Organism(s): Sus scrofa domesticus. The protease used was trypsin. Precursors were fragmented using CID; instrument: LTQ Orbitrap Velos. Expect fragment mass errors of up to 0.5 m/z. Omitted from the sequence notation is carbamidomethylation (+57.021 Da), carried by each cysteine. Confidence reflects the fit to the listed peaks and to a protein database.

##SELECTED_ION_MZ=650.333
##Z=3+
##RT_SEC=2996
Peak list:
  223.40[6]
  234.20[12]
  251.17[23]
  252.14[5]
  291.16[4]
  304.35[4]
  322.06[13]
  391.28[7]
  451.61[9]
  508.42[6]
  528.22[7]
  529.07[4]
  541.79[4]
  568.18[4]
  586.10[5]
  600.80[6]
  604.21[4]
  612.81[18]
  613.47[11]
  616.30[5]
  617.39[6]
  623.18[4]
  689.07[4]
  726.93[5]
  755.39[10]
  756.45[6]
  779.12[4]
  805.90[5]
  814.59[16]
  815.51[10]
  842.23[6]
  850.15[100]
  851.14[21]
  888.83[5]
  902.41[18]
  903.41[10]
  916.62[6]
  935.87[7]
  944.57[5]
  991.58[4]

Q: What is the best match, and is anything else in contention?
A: IHAGPLEDTLFLNHSER (0.99)

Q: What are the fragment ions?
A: 391.28 is y3 | 528.22 is y4 | 755.39 is y6 | 902.41 is y7 | 451.61 is y7²⁺ | 508.42 is y8²⁺ | 616.30 is y10²⁺ | 850.15 is y15²⁺ | 612.81 is y16³⁺ | 251.17 is b2 | 322.06 is b3 or y5²⁺ | 814.59 is y14²⁺ or b15-H2O²⁺ | 756.45 is y6+i | 903.41 is y7+i

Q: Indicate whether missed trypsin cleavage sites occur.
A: Missed cleavages: none.